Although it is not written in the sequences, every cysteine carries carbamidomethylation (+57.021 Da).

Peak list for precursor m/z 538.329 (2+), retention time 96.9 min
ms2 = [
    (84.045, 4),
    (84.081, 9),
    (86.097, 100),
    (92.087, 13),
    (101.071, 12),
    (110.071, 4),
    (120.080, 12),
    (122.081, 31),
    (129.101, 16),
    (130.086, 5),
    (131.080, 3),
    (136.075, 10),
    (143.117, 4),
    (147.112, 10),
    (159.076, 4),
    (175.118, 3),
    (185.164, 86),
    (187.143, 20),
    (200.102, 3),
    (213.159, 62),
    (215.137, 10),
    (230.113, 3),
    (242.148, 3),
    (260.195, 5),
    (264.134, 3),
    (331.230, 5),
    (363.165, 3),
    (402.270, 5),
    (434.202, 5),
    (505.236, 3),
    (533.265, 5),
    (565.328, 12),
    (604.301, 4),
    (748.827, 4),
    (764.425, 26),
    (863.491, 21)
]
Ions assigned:
147.112,y1
260.195,y2
331.230,y3
402.270,y4
565.328,y5
764.425,y7
863.491,y8
213.159,b2
129.101,y1-H2O
130.086,y1-NH3
185.164,a2
200.102,AQ internal
363.165,AQY internal
434.202,AQYA internal
84.045,immonium Q-NH3
84.081,immonium K-NH3
86.097,immonium L/I
101.071,immonium Q
136.075,immonium Y
Assignment: VLVAQYAALK
Confidence in the match: high
PTMs: none
Theoretical neutral mass: 1074.6437 Da
Backbone bonds with an ion: 7 of 9

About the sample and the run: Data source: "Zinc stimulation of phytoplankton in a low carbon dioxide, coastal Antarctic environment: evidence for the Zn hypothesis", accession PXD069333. Experimental condition: organism: marine phytoplankton community (marine metagenome); material: seawater particulate biomass on GFF filter; setting: coastal Antarctic surface ocean, shipboard incubation. Proteins were cut into peptides with trypsin. Acquired on Orbitrap Fusion.